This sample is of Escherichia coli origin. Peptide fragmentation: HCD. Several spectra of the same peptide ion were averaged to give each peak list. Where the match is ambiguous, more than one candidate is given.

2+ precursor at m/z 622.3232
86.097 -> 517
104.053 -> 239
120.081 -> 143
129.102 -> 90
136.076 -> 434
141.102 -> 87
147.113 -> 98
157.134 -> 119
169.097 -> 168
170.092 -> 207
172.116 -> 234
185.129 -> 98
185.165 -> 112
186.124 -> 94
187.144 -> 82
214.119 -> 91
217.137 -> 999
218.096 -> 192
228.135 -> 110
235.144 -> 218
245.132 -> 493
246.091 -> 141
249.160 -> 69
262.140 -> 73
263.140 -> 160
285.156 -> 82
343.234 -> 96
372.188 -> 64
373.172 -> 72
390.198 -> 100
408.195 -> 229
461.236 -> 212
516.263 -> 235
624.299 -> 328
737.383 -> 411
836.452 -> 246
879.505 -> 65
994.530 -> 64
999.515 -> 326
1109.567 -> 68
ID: MLYVIYAQDK (0.99)
Modified residues: none
Formula: C58H90N12O16S
Backbone bonds with an ion: 8 of 9
Protein's organism: Escherichia coli
Order not shown by the fragments: M1-L2
Fragment annotation: a2 217.14, immonium L/I 86.10, b2 245.13, immonium Y 136.08, y6 737.38, y5 624.30, y8 999.52, y7 836.45, immonium M 104.05, b3 408.20, YV-CO internal 235.14, y4 461.24, YV internal 263.14, y3 390.20, y1 147.11, y1-H2O 129.10, y2 262.14, y3-NH3 373.17, y3-H2O 372.19